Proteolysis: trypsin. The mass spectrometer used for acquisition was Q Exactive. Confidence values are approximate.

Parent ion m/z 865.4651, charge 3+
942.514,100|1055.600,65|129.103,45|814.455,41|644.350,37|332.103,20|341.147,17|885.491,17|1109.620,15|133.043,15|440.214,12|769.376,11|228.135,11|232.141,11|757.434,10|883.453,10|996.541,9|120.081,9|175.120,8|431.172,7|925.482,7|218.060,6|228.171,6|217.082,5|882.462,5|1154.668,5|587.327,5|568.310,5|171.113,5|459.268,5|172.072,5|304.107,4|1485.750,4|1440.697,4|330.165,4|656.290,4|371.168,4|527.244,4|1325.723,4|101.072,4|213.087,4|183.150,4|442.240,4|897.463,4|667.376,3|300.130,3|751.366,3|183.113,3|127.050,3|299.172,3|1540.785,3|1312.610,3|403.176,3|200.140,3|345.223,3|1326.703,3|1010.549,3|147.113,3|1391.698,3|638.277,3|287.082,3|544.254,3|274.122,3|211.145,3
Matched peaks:
immonium Q: 101.072
immonium C(cam): 133.043
int LG: 171.113
int GN: 172.072
y1: 175.120
int QV-CO: 200.140
b2-NH3: 211.145
int PD: 213.087
int SE: 217.082
int C(cam)G: 218.060
int QV: 228.135
b2: 228.171
y2: 232.141
int IC(cam): 274.122
int LGQ: 299.172
int GQN: 300.130
int SEL: 330.165
int C(cam)GN: 332.103
int PDQ: 341.147
y3: 345.223
int C(cam)GNV: 431.172
int PDQV: 440.214
y4-NH3: 442.240
y4: 459.268
int PDQVS: 527.244
b5: 568.310
y5: 587.327
y6: 644.350
int PDQVSE: 656.290
b6: 667.376
y7: 757.434
y8: 814.455
b17-NH3++: 882.462
b8: 883.453
y9: 885.491
y10-NH3: 925.482
y10: 942.514
b9: 996.541
y11: 1055.600
b10: 1109.620
y12: 1154.668
y14: 1325.723
y15: 1485.750
Putative IDs:
1. VKPDQVSELIC(cam)GNVLGAGLGQNIGR (prob. 0.99)
PTMs: carbamidomethylation on C11 | Formula: C110H188N34O36S | Error: +3.4 ppm | Intensity explained: 81% | Bond coverage: 19 of 24 | Protein match: Acetyl-CoA C-acetyltransferase (HMPREF9195_01621, A0AA87TEM2) | Measured neutral mass: 2593.373 Da